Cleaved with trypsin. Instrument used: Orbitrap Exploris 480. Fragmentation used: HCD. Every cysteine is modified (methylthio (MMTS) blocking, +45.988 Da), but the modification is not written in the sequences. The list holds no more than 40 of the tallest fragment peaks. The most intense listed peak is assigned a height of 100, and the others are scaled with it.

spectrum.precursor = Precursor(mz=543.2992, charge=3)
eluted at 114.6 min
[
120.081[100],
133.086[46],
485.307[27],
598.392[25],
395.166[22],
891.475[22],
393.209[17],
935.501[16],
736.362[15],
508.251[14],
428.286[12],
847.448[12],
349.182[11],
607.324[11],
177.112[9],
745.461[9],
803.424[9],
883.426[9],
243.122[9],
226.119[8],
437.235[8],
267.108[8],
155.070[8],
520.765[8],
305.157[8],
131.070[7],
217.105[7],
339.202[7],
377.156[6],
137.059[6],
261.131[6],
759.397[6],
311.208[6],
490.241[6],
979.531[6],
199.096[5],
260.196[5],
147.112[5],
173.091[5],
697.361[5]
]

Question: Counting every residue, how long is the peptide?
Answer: 14 amino acid residues.

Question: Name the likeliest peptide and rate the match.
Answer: EHQIVEFFLGPALK
Confidence in the match: high

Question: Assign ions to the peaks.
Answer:
  120.08 Imm-F
  147.11 y1
  226.12 internal GPA
  260.20 y2
  267.11 b2
  339.20 internal LGPA
  377.16 b3-H2O
  395.17 b3
  428.29 y4
  485.31 y5
  490.24 b4-H2O
  508.25 b4
  598.39 y6
  607.32 b5
  736.36 b6
  745.46 y7
  883.43 b7